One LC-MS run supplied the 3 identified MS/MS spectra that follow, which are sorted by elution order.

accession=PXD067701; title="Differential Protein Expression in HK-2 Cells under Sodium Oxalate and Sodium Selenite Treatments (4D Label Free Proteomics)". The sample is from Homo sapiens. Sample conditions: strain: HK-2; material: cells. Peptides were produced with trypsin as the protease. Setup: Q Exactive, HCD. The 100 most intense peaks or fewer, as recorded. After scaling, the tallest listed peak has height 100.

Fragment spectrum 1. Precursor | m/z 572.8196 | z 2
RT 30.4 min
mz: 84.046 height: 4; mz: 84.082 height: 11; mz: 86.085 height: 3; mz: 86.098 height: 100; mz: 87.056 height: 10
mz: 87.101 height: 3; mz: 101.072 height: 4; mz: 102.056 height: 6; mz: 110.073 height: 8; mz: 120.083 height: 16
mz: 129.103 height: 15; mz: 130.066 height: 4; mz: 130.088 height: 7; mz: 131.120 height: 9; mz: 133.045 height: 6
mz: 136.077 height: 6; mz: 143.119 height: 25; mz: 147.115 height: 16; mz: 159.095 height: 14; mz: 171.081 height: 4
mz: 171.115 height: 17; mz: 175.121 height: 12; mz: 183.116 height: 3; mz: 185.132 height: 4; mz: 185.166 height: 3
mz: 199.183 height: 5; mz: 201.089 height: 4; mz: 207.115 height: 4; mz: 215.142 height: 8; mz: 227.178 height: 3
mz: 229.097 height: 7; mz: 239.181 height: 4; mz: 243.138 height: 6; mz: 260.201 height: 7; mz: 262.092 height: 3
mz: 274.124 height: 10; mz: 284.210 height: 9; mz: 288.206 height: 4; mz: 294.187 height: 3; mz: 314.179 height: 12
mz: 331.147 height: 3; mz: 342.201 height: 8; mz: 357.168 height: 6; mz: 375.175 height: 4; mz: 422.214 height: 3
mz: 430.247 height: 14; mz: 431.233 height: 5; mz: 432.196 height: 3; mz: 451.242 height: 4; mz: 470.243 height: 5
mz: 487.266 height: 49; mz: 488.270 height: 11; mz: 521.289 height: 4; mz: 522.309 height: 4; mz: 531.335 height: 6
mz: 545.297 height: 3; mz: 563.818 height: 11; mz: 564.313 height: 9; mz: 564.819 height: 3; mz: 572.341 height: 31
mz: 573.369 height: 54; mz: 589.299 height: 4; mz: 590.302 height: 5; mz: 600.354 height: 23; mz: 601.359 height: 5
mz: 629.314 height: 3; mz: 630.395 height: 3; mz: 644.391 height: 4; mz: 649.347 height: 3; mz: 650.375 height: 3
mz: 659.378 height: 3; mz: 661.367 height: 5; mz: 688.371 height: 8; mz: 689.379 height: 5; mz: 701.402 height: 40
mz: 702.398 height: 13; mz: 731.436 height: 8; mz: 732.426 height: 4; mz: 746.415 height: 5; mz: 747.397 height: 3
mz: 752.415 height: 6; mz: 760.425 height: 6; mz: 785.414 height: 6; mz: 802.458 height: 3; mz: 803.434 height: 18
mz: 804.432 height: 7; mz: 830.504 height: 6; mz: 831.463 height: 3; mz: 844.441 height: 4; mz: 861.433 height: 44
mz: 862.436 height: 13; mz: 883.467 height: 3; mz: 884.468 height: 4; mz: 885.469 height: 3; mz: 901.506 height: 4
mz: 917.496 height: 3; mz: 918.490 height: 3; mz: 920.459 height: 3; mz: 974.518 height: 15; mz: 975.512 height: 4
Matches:
1) GIIC[Carbamidomethyl]TIGPASR (high, 99%)
Modified residues: carbamidomethylation on C4; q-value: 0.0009; Taxon: Homo sapiens; Specificity: one end was not made by the enzyme; Order not fixed by the main ion series: G1-I2, P8-S10
Fragment annotation:
86.10  imm L/I
87.10  imm L/I 13C
133.05  imm C(cam)
143.12  a(2)
171.12  b(2)
175.12  y(1)
199.18  internal II-CO
215.14  internal TI
227.18  internal II
274.12  internal IC[Carbamidomethyl]
342.20  y(7)-H2O++
375.18  internal IC[Carbamidomethyl]T
422.21  y(8)-H2O++
430.25  y(4)
432.20  internal C[Carbamidomethyl]TIG
470.24  y(5)-NH3
487.27  y(5)
488.27  y(5) 13C
563.82  prec-H2O++
600.35  y(6)
601.36  y(6) 13C
701.40  y(7)
861.43  y(8)
862.44  y(8) 13C
974.52  y(9)

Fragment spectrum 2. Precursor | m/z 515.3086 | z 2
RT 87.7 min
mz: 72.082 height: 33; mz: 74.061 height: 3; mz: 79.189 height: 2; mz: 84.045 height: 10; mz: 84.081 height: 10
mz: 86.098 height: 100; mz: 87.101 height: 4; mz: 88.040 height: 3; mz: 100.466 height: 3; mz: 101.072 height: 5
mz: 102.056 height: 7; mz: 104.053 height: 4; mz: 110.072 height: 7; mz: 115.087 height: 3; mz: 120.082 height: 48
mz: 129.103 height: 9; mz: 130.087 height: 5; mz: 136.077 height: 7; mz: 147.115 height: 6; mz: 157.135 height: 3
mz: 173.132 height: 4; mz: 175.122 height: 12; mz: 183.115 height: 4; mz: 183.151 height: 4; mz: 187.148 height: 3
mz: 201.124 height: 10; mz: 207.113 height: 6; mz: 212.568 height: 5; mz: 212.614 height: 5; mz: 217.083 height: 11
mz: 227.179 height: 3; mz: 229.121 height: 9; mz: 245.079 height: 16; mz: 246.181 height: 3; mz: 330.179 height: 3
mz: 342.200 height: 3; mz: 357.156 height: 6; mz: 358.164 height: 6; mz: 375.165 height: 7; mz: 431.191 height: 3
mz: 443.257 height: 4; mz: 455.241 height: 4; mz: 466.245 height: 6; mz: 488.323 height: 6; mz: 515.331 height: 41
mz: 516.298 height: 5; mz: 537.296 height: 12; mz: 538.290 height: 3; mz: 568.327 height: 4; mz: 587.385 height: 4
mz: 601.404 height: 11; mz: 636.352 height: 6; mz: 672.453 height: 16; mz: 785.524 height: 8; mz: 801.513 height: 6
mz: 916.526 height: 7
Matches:
1) DELALLSLR (high, 99%)
Modified residues: none; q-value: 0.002; Taxon: Homo sapiens; Specificity: one end was not made by the enzyme; Order not fixed by the main ion series: D1-E2, L6-L8
Fragment annotation:
84.05  imm E-H2O
86.10  imm L/I
87.10  imm L/I 13C
88.04  a(1)
102.06  imm E
175.12  y(1)
217.08  a(2)
245.08  b(2)
358.16  b(3)
488.32  y(4)
601.40  y(5)
672.45  y(6)
785.52  y(7)

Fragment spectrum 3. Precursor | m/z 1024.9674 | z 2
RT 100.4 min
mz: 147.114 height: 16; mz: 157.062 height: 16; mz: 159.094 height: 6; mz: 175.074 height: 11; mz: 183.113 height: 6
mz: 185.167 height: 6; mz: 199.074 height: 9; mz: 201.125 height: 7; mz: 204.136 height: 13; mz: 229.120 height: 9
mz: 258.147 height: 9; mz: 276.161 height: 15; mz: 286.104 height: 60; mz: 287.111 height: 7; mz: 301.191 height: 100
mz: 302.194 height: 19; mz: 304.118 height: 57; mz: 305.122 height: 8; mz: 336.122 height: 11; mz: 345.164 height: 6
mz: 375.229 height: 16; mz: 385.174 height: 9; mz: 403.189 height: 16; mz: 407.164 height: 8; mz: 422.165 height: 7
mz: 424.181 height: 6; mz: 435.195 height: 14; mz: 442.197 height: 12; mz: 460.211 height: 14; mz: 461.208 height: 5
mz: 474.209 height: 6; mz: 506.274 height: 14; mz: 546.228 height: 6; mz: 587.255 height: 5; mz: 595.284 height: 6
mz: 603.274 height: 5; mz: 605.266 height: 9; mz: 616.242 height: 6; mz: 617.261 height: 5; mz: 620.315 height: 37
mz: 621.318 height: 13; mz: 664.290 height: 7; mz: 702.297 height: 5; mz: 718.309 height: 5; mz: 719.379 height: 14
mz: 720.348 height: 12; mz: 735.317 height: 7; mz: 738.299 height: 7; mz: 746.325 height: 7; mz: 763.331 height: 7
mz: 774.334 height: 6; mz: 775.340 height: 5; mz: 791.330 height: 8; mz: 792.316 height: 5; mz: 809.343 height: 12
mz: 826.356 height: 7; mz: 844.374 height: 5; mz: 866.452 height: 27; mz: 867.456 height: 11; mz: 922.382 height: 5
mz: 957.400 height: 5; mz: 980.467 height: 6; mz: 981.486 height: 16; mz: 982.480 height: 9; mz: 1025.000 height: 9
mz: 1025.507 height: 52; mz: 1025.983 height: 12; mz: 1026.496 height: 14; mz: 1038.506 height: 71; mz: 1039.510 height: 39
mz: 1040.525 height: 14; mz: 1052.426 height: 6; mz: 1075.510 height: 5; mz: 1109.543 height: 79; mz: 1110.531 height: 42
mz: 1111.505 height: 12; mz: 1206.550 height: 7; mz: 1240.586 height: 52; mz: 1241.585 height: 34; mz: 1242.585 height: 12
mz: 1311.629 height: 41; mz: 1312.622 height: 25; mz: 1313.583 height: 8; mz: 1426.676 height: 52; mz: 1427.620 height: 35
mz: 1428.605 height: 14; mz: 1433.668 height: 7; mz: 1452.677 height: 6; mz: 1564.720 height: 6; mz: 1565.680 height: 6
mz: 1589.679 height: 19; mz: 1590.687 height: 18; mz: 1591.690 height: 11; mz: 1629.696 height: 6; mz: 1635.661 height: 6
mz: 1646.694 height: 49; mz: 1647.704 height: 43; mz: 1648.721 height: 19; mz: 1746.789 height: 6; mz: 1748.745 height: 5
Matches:
1) SSEVGYDAMAGDFVNMVEK (high, 99%)
Modified residues: none; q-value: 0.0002; Taxon: Homo sapiens; Specificity: one end was not made by the enzyme; Order not fixed by the main ion series: none
Fragment annotation:
147.11  y(1)
157.06  b(2)-H2O
175.07  b(2)
201.13  internal EV-CO
229.12  internal EV
258.15  y(2)-H2O
276.16  y(2)
286.10  b(3)-H2O
304.12  b(3)
305.12  b(3) 13C
336.12  internal GYD
345.16  internal VNM
375.23  y(3)
385.17  b(4)-H2O
403.19  b(4)
407.16  internal GYDA
435.20  internal VGYD
442.20  b(5)-H2O
460.21  b(5)
474.21  internal NMVE
506.27  y(4)
605.27  b(6)-H2O
620.32  y(5)
621.32  y(5) 13C
719.38  y(6)
738.30  b(7)
791.33  b(8)-H2O
809.34  b(8)
866.45  y(7)
867.46  y(7) 13C
922.38  b(9)-H2O
981.49  y(8)
1038.51  y(9)
1039.51  y(9) 13C
1109.54  y(10)
1240.59  y(11)
1241.59  y(11) 13C
1242.59  y(11) 13C2
1311.63  y(12)
1312.62  y(12) 13C
1426.68  y(13)
1629.70  y(15)-NH3